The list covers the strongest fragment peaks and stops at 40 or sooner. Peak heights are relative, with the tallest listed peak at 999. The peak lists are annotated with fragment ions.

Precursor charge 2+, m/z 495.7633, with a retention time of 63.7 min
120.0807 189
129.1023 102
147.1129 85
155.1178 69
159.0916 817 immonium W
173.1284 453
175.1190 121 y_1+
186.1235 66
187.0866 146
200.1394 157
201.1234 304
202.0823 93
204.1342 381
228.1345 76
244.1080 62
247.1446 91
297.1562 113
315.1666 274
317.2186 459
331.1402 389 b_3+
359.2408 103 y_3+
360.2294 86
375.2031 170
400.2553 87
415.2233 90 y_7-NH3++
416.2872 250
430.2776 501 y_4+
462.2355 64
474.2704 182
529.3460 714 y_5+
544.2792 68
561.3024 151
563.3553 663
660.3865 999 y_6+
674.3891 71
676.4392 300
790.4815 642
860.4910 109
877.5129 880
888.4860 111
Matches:
#1 SGWMVAALR	99%
Calculated mass: 989.5117 Da
Explained intensity: 35%
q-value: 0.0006
Neutral mass: 989.512 Da
Specificity: one end was not made by the enzyme

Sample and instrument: Protein cleavage by trypsin. MS/MS on LTQ Orbitrap, fragmentation by HCD.